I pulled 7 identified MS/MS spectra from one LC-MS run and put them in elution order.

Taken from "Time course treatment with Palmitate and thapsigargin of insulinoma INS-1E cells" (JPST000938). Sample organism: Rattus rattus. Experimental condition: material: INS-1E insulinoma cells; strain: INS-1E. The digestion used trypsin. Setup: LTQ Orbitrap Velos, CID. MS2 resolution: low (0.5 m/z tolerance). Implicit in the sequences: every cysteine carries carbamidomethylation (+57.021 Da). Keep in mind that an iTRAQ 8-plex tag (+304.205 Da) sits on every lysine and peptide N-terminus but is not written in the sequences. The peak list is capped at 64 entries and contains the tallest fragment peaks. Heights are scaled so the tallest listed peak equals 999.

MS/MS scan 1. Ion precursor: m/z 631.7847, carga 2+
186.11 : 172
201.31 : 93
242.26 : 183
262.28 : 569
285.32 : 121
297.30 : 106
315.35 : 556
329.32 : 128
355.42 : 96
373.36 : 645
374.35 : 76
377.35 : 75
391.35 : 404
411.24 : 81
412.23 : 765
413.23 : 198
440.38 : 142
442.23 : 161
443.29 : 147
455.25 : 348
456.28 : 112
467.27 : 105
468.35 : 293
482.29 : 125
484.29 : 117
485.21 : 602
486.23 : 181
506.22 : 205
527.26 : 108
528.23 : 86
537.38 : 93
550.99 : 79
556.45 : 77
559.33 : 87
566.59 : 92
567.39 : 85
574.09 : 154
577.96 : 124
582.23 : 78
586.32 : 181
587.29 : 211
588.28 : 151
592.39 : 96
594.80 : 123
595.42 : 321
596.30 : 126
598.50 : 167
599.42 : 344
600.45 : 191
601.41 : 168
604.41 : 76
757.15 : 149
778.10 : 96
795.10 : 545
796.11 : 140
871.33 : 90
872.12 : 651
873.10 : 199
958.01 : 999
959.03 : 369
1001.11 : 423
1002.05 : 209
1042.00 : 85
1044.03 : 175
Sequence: YCEDESR (confidence 0.85)
Modified residues: only the fixed ones | Mass error: -0.3 ppm | Bond coverage: 4 of 6 | From protein: Symplekin scaffold protein (Sympk, A0A0G2K1E5)
Matched peaks: y2 (262.28), y3 (391.35), a1 (440.38), b1 (468.35), y4 (506.22), b3 (757.15), y6 (795.10), y6 M+1 (796.11)

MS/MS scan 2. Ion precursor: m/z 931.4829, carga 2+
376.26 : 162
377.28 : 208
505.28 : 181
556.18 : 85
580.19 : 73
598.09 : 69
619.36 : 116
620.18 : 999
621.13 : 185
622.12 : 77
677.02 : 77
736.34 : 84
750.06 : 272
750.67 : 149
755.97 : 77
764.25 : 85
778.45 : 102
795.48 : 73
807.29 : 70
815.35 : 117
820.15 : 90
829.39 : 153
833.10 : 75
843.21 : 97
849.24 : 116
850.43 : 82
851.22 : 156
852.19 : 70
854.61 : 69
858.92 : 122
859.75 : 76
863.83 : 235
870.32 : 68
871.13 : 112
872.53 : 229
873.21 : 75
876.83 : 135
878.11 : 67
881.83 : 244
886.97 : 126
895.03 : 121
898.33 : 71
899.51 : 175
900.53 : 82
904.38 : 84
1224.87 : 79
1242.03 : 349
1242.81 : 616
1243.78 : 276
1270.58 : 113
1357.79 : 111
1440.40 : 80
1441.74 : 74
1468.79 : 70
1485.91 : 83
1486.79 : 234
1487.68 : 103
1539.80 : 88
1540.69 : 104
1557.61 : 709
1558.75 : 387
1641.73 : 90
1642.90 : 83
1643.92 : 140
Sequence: AEDGSSSKEGTSV (confidence 0.99)
Modified residues: only the fixed ones | Mass error: -0.7 ppm | Bond coverage: 8 of 12 | From protein: Ribosome-binding protein 1 (Rrbp1, F1M853)
Matched peaks: b1 (376.26), b2 (505.28), b3 (620.18), b3 M+1 (621.13), a5 (736.34), b9++ (750.67), b5 (764.25), b11++ (829.39), b6 (851.22), b6 M+1 (852.19), b12++ (873.21), y10 (1242.81), y10 M+1 (1243.78), y11 (1357.79), y12-H2O (1468.79), y12 (1486.79), y12 M+1 (1487.68), b10-NH3 (1539.80), b10-NH3 M+1 (1540.69)

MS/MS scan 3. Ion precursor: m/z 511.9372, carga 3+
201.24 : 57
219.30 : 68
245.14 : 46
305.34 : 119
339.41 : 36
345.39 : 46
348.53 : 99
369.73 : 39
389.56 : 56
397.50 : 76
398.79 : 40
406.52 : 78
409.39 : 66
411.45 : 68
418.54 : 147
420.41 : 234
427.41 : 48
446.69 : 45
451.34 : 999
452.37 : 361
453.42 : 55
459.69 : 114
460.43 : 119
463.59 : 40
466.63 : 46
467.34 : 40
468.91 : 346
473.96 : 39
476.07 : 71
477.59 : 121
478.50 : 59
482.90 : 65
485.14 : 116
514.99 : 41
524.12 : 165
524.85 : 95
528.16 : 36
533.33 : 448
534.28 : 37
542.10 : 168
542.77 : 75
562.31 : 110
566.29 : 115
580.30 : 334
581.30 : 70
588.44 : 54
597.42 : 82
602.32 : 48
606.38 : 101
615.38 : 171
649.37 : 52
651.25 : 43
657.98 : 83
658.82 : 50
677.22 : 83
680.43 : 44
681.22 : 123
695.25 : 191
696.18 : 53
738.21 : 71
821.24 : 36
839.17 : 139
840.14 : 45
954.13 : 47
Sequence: FNDGTDEK (confidence 0.99)
Modified residues: only the fixed ones | Mass error: -2.2 ppm | Bond coverage: 6 of 7
Matched peaks: b4++ (369.73), y4++ (398.79), b5++ (420.41), y5++ (427.41), y1 (451.34), y1 M+1 (452.37), b6-H2O++ (468.91), b6++ (477.59), y6++ (485.14), b7-H2O++ (533.33), b7++ or y7++ (542.10), y2-H2O (562.31), b2 (566.29), y2 (580.30), y2 M+1 (581.30), y3-H2O (677.22), b3 (681.22), y3 (695.25), y3 M+1 (696.18), b4 (738.21), b5 (839.17), b5 M+1 (840.14)

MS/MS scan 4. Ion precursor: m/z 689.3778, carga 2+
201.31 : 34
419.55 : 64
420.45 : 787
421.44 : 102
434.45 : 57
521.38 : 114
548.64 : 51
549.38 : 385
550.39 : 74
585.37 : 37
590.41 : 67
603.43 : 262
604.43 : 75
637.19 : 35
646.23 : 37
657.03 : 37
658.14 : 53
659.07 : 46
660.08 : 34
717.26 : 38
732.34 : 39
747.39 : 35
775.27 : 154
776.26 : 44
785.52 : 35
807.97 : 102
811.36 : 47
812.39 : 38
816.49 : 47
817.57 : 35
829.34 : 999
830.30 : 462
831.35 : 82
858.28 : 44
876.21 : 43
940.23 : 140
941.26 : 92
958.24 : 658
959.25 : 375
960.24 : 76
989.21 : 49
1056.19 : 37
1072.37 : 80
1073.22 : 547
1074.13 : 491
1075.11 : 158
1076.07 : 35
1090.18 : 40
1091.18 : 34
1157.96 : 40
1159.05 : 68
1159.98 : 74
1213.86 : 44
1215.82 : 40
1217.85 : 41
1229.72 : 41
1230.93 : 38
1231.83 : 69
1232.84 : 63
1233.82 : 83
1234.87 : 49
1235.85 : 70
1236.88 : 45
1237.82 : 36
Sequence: DEPETLTLR (confidence 0.99)
Modified residues: only the fixed ones | Mass error: -3.2 ppm | Bond coverage: 4 of 8
Matched peaks: b1 (420.45), b1 M+1 (421.44), a2 (521.38), b2 (549.38), b2 M+1 (550.39), y5-H2O (585.37), y5 (603.43), y5 M+1 (604.43), b3 (646.23), y6 (732.34), a4 (747.39), b4 (775.27), b4 M+1 (776.26), y7-H2O (811.36), y7 (829.34), y7 M+1 (830.30), b5-H2O (858.28), y8 (958.24), y8 M+1 (959.25), b7-H2O (1072.37)

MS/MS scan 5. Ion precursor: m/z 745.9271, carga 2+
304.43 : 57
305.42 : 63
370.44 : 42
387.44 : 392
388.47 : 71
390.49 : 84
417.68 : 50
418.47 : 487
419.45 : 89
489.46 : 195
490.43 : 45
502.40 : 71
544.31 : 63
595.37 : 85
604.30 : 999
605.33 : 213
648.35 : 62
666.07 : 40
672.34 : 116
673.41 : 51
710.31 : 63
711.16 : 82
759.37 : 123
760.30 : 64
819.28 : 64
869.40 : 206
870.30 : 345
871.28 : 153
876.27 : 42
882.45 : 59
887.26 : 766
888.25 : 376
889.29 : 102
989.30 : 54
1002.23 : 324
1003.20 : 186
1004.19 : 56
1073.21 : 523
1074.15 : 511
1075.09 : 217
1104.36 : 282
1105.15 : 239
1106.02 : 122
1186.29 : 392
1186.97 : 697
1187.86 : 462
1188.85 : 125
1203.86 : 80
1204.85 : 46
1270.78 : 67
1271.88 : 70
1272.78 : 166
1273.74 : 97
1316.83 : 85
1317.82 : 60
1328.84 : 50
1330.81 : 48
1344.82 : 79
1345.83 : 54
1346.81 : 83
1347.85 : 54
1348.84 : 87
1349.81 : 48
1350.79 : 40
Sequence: LADQSGLDVIR (confidence 0.99)
Modified residues: only the fixed ones | Mass error: -0.7 ppm | Bond coverage: 9 of 10 | From protein: Large ribosomal subunit protein mL43 (Mrpl43, D3ZXF8)
Matched peaks: y3 (387.44), y3 M+1 (388.47), a1 (390.49), b1 (418.47), b1 M+1 (419.45), b2 (489.46), b2 M+1 (490.43), y4 (502.40), b3 (604.30), b3 M+1 (605.33), y6 (672.34), y6 M+1 (673.41), y7 (759.37), y7 M+1 (760.30), b5 (819.28), y8-H2O (869.40), b6 (876.27), y8 (887.26), y8 M+1 (888.25), b7 (989.30), y9 (1002.23), y9 M+1 (1003.20), y10 (1073.21), b8 (1104.36), b10 (1316.83), b10 M+1 (1317.82)

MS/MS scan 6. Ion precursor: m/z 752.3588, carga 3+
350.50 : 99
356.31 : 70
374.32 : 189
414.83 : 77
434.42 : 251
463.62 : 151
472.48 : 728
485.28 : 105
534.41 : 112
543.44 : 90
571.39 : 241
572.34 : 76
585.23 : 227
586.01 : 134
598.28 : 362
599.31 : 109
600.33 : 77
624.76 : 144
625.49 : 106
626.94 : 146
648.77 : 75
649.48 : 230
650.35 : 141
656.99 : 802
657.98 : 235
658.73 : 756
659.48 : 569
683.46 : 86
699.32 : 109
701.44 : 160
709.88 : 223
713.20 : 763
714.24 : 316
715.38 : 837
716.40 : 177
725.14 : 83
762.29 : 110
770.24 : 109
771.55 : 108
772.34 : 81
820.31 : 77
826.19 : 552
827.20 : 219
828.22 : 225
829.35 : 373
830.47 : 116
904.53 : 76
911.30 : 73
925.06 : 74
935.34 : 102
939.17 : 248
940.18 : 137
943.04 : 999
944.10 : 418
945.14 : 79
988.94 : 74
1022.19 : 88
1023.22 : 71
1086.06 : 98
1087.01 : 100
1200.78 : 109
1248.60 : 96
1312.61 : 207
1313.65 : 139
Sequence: EHQEDPEM(+15.99)LIDLM(+15.99)YR (confidence 0.99)
Modified residues: oxidation on M8 and oxidation on M13 | Mass error: -0.3 ppm | Bond coverage: 11 of 14
Matched peaks: b4++ (414.83), b5++ (472.48), y3 (485.28), b2 (571.39), b2 M+1 (572.34), b7++ (585.23), y4 (598.28), y4 M+1 (599.31), y10++ (656.99), b8++ (658.73), b3 (699.32), y5 (713.20), b9++ (715.38), b11-H2O++ (820.31), y6 (826.19), y6 M+1 (827.20), b4 (828.22), b11++ (829.35), y14++ (911.30), y10 (1312.61), y10 M+1 (1313.65)

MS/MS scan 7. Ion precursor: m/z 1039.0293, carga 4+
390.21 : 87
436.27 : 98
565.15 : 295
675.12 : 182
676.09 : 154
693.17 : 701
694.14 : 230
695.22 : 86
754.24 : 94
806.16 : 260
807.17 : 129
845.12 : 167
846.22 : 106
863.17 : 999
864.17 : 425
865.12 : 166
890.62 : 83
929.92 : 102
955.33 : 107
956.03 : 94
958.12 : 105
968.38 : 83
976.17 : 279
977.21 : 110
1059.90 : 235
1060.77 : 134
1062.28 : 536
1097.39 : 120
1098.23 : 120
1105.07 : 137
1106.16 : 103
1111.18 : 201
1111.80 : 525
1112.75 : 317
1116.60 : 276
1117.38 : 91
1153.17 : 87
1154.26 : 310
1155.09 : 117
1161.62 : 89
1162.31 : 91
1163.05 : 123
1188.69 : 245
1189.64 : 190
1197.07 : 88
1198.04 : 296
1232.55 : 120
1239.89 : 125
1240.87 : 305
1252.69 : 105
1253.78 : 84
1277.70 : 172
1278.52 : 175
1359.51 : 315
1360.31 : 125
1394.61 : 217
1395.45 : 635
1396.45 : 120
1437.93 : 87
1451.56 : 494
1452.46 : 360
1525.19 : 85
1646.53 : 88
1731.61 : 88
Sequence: LALEETGTEVKEDVVTACYALM(+15.99)ELGIQECTR (confidence 0.99)
Modified residues: oxidation on M22 | Mass error: -0.2 ppm | Bond coverage: 14 of 30 | From protein: Neurochondrin (Ncdn, O35095)
Matched peaks: a1 (390.21), y4 (565.15), y5-H2O (675.12), y5 (693.17), y5 M+1 (694.14), y6 (806.16), y6 M+1 (807.17), y7-H2O (845.12), y7-H2O M+1 (846.22), y7 (863.17), y7 M+1 (864.17), b11++ (890.62), y8 (976.17), y8 M+1 (977.21), b14++ (1062.28), b15++ (1111.80), b16-H2O++ (1153.17), b16++ (1162.31), b17-H2O++ (1188.69), b17++ (1198.04), b18++ (1277.70), b19++ (1359.51), b20++ or y21-H2O++ (1394.61), b21++ (1451.56), b22++ (1525.19)